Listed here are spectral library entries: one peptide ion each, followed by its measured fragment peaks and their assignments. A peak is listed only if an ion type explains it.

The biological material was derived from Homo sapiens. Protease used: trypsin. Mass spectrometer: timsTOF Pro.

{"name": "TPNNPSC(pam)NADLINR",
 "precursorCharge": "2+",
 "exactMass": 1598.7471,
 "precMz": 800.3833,
 "ms2": [[289.165, 2, "y2"], [313.153, 1, "b3"], [399.198, 2, "a4"], [402.243, 3, "y3"], [410.169, 2, "b4-17"], [427.196, 8, "b4"], [515.332, 5, "y4"], [524.250, 1, "b5"], [587.288, 2, "y10^2"], [587.792, 3, "y10^2+i"], [611.278, 2, "b6"], [630.356, 3, "y5"], [644.314, 2, "y11^2"], [701.331, 2, "y12^2"], [701.395, 2, "y6"], [749.858, 4, "y13^2"], [750.354, 5, "y13^2+i"], [791.382, 2, "precursor-18^2"], [791.865, 6, "precursor-17^2"], [815.440, 3, "y7"], [970.406, 2, "b9"], [989.490, 2, "y8"], [1076.509, 4, "y9"], [1156.553, 1, "y10-17"], [1173.565, 16, "y10"], [1287.605, 3, "y11"], [1599.757, 100, "precursor"]]}
Certainty: 99%